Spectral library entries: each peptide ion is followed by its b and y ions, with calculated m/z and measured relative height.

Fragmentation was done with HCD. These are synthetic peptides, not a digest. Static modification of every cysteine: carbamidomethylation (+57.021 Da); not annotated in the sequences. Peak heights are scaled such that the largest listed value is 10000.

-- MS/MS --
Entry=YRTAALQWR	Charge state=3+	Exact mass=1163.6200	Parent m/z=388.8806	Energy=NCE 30
|m/e|Intensity|assignment|
|---:|---:|---:|
|175.119|3101|y1|
|245.132|200|y3^2|
|320.172|500|b2|
|361.198|4600|y2|
|421.219|700|b3|
|489.257|6899|y3|
|492.257|2500|b4|
|563.294|10000|b5|
|602.341|1700|y4|
|673.378|400|y5|
|676.378|1500|b6|

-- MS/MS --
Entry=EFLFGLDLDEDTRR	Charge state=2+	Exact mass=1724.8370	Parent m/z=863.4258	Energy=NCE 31
|m/e|Intensity|assignment|
|---:|---:|---:|
|175.119|7798|y1|
|277.118|10000|b2|
|390.202|5400|b3|
|432.268|7900|y3|
|452.728|8301|y7^2|
|510.241|1801|y8^2|
|537.271|600|b4|
|547.295|1801|y4|
|566.783|600|y9^2|
|594.292|1500|b5|
|595.294|3000|y10^2|
|668.828|4099|y11^2|
|676.337|5898|y5|
|707.376|1600|b6|
|725.370|5801|y12^2|
|791.364|1500|y6|
|798.904|6802|y13^2|
|822.403|1899|b7|
|904.448|5098|y7|
|935.487|800|b8|
|1019.475|1100|y8|
|1050.514|1300|b9|
|1189.581|2300|y10|
|1294.584|700|b11|
|1336.649|1600|y11|
|1551.733|1000|b13|

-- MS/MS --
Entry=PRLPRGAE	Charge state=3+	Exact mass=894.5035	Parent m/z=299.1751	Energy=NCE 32
|m/e|Intensity|assignment|
|---:|---:|---:|
|127.584|238|b2^2|
|148.060|2024|y1|
|184.126|357|b3^2|
|219.098|238|y2|
|254.161|8569|b2|
|310.703|10000|b5^2|
|339.214|7617|b6^2|
|367.245|2739|b3|
|374.732|1190|b7^2|
|399.733|476|y7^2|
|432.220|357|y4|
|529.273|1190|y5|
|677.421|1190|b6|

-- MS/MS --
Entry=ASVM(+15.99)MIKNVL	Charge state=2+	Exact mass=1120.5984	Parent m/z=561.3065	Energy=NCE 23
|m/e|Intensity|assignment|
|---:|---:|---:|
|132.102|4109|y1|
|159.076|411|b2|
|231.170|1644|y2|
|258.145|959|b3|
|345.213|548|y3|
|389.204|548|b7^2|
|405.180|1233|b4|
|432.738|1370|y7^2|
|446.225|5342|b8^2|
|482.272|8628|y8^2|
|495.759|4658|b9^2|
|536.221|1370|b5|
|586.392|959|y5|
|649.305|2876|b6|
|717.433|2329|y6|
|777.400|1918|b7|
|864.468|4658|y7|
|891.443|10000|b8|
|963.537|685|y8|
|990.511|4795|b9|

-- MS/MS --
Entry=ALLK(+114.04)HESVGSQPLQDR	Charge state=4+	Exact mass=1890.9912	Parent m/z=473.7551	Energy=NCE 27
|m/e|Intensity|assignment|
|---:|---:|---:|
|175.119|1300|y1|
|185.128|1700|b2|
|290.146|1100|y2|
|298.213|400|b3|
|314.674|6099|y5^2|
|379.540|300|b10^3|
|418.204|8999|y3|
|496.780|800|b8^2|
|525.291|1801|b9^2|
|531.289|3101|y4|
|568.807|2900|b10^2|
|628.341|10000|y5|
|632.836|3501|b11^2|
|681.362|300|b12^2|
|893.484|400|b7|
|992.552|900|b8|
|1049.574|300|b9|